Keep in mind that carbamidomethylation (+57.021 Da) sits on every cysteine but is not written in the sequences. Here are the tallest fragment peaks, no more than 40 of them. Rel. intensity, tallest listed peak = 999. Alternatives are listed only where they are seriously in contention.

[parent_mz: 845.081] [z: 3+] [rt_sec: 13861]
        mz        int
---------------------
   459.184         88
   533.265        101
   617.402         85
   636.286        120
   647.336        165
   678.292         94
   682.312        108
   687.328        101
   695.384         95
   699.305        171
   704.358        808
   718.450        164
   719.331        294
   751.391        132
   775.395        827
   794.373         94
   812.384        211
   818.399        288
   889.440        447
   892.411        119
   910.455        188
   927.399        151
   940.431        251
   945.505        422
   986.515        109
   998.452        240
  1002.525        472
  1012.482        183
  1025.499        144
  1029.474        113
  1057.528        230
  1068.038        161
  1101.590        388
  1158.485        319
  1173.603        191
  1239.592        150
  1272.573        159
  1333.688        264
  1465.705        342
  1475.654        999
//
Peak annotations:
y6: 647.336
b6: 678.292
y7-17: 687.328
y7: 704.358
y8: 775.395
b8: 940.431
y10: 945.505
y12: 1173.603
y14: 1465.705
b12: 1475.654
Interpretation: GFICAEVYKYEDLVAAGSENAVK, probability 0.90
Modifications: only the fixed ones; Elemental formula: C113H173N27O37S; Theoretical neutral mass: 2532.2206 Da; Share of listed intensity explained: 42%; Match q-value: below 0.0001; Source protein: Obg-like ATPase 1 (BN1205_031520, B9PZI4); Position in protein: 342-364; Organism: Toxoplasma gondii; Neutral mass: 2532.221 Da; Stretches of unproven order: G1-E6, V7-Y8, Y10-E11, V14-A15, S18-K23

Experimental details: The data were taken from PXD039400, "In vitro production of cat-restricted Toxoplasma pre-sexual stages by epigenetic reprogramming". The study covers Homo sapiens and Toxoplasma gondii RH. Experimental condition: strain: RH AP2XII-1 mAID / AP2XI-2 mAID; material: infected human foreskin fibroblast cells; genotype: AP2XII-1 and AP2XI-2 conditional double knockdown (auxin-inducible degron); treatment: indole-3-acetic acid (AP2 depletion); time: 48 h; medium: DMEM with 10% fetal bovine serum. The proteins were cleaved with trypsin. Source instrument: Q Exactive HF.